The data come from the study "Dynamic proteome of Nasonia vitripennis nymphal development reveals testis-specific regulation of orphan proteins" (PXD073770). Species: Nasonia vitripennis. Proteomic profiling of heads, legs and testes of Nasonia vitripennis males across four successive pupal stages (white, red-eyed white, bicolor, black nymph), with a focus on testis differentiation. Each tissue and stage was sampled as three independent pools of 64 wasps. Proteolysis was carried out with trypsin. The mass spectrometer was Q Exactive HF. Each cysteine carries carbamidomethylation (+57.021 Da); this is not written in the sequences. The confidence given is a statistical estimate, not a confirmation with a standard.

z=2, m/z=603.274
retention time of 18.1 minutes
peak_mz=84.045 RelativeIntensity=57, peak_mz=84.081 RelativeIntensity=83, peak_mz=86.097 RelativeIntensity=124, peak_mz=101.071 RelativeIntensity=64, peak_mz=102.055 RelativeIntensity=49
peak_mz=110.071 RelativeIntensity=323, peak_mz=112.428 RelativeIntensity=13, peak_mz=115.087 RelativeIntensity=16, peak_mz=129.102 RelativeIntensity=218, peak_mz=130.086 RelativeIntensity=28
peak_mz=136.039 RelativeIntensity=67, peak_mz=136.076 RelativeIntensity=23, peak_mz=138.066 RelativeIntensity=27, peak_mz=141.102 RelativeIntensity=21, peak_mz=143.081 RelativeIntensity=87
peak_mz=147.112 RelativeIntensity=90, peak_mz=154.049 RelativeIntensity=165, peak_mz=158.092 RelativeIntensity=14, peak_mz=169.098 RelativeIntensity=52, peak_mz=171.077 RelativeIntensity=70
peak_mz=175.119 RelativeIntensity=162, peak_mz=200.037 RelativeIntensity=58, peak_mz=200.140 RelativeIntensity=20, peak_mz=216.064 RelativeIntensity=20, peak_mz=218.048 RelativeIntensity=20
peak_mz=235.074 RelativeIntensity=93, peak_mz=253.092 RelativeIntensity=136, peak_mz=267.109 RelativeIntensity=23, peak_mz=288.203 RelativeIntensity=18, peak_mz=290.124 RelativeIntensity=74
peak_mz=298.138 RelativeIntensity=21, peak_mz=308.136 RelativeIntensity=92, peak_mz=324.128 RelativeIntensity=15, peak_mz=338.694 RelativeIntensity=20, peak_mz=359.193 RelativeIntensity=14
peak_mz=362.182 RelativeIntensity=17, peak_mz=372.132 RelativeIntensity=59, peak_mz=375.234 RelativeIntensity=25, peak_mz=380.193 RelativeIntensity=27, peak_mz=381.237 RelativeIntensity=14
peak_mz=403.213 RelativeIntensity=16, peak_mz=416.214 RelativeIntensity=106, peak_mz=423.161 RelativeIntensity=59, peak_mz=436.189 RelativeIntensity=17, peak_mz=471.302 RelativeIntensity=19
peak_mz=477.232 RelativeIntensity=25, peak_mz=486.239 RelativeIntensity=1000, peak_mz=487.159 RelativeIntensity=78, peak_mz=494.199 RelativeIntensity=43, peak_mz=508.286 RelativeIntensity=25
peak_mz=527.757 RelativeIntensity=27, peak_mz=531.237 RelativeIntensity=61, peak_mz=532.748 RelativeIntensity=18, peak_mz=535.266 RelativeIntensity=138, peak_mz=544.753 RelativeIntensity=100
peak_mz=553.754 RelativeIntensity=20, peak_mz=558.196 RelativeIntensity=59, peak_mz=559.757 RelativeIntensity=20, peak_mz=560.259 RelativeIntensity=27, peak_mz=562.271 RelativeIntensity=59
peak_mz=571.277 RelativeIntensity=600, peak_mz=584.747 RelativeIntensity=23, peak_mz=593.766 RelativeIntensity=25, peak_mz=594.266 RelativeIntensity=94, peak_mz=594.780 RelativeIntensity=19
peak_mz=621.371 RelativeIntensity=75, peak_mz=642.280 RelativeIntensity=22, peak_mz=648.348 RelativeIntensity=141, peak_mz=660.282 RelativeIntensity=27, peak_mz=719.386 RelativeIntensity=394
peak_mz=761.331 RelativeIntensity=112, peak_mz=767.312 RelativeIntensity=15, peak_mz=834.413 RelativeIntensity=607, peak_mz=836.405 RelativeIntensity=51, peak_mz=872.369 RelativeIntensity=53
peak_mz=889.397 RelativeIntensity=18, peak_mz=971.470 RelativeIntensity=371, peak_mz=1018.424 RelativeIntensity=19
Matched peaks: 86.097 immonium L/I, 110.071 immonium H, 158.092 y1-17, 171.077 b2-64, 175.119 y1, 235.074 b2, 253.092 int. HD, 308.136 b3-64, 324.128 int. HDA, 372.132 b3, 375.234 y3, 423.161 b4-64, 477.232 y8-18^2, 486.239 y8^2, 487.159 b4, 494.199 b5-64, 527.757 y9-64^2, 535.266 y4, 558.196 b5, 559.757 y9^2, 560.259 y9^2 13C, 571.277 prec-64^2, 594.266 prec-18^2, 648.348 y5, 719.386 y6, 767.312 b7-64, 834.413 y7, 971.470 y8
Putative peptide: SM[Oxidation]HDALCTVR (confidence 0.99)
Mods: oxidation on M2 | Intensity explained: 68% | Bonds covered: 8 of 9